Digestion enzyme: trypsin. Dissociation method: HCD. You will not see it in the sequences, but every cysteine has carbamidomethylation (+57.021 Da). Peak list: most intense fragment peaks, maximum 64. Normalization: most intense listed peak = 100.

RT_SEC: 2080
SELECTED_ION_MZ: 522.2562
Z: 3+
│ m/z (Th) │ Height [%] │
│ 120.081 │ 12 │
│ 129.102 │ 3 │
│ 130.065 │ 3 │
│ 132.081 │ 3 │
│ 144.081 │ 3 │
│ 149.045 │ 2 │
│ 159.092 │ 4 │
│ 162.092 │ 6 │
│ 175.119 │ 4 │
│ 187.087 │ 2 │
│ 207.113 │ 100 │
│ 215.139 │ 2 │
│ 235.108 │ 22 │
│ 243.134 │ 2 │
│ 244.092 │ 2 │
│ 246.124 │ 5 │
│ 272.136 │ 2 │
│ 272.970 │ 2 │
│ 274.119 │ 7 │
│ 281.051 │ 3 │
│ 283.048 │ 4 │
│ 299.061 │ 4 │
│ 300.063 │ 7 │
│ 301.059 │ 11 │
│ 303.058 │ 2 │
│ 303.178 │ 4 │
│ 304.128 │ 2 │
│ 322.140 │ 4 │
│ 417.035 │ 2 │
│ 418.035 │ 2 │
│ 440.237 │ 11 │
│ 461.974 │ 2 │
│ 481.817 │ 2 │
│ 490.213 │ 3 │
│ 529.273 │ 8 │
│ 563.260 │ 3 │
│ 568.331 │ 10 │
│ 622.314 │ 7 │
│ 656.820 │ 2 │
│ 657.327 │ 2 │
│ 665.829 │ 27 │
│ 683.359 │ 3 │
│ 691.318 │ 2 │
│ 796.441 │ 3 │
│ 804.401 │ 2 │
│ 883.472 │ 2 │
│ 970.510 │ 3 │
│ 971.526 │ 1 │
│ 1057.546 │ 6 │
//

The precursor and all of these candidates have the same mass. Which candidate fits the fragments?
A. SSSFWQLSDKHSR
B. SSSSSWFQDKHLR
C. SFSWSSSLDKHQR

Result: C, SFSWSSSLDKHQR. The b and y ion matches total 2 for A, 2 for B and 15 for C.

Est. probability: 99%
Fragment ions: [(120.081, "imm. F"), (159.092, "imm. W"), (175.119, "y1"), (207.113, "a2"), (235.108, "b2"), (246.124, "int(SW-28)"), (274.119, "int(SW)"), (303.178, "y2"), (304.128, "b3-18"), (322.140, "b3"), (440.237, "y3"), (490.213, "b4-18"), (529.273, "y9^2+"), (563.260, "b10^2+"), (568.331, "y4"), (622.314, "y10^2+"), (656.820, "y11-18^2+"), (657.327, "y11-18^2+ iso1"), (665.829, "y11^2+"), (683.359, "y5"), (796.441, "y6"), (883.472, "y7"), (970.510, "y8"), (1057.546, "y9")]